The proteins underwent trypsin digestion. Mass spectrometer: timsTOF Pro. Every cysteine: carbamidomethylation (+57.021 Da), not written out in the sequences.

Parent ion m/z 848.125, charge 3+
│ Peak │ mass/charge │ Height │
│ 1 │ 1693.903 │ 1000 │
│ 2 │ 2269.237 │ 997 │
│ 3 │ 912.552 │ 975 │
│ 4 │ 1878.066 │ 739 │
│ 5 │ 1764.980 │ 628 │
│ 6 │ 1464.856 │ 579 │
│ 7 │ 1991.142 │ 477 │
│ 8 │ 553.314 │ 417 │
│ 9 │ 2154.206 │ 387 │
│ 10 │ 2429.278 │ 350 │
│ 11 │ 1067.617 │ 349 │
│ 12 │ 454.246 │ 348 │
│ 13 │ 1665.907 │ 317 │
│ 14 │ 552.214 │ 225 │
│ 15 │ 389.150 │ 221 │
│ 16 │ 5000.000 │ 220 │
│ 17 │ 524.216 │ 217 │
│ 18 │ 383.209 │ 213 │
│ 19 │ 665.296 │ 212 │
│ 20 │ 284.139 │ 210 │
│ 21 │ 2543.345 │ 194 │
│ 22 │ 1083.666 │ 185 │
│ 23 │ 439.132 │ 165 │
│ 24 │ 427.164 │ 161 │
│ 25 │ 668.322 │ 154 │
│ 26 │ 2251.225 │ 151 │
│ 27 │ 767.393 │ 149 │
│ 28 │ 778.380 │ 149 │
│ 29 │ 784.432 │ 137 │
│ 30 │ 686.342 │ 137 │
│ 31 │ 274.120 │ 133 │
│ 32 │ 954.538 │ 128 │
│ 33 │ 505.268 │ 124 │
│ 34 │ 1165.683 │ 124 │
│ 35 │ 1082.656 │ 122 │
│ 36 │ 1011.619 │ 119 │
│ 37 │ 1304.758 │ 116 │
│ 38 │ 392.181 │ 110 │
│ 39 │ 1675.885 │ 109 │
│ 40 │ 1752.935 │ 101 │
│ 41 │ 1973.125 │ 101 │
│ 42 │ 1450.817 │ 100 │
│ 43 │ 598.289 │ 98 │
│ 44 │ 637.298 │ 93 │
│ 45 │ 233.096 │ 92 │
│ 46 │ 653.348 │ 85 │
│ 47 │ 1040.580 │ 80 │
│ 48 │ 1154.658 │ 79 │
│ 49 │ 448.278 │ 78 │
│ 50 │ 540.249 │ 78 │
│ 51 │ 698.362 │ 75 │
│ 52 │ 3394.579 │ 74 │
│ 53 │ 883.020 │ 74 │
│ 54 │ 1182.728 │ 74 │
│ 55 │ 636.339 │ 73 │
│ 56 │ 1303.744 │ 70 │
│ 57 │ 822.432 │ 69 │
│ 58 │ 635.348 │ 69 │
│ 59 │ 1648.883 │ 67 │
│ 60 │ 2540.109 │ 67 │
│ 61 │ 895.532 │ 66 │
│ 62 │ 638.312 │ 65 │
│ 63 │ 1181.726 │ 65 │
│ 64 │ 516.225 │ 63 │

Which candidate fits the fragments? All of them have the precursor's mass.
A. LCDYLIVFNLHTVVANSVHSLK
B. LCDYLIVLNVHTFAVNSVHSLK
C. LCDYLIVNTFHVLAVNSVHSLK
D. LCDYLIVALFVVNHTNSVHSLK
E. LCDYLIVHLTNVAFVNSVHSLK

The answer is C, LCDYLIVNTFHVLAVNSVHSLK. b and y ions matched: 15 for A, 14 for B, 17 for C, 13 for D and 13 for E.

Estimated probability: 99%
Annotation: 784.432 is y7; 954.538 is y9; 1067.617 is y10; 1303.744 is y12; 1450.817 is y13; 1665.907 is y15; 1764.980 is y16; 1878.066 is y17; 1991.142 is y18; 2154.206 is y19; 2269.237 is y20; 2429.278 is y21; 274.120 is b2; 389.150 is b3; 552.214 is b4; 665.296 is b5; 778.380 is b6; 1648.883 is y15-NH3; 1973.125 is y18-H2O; 2251.225 is y20-H2O; 524.216 is a4; 637.298 is a5; 392.181 is int(DYL); 439.132 is int(CDY); 505.268 is int(DYLI)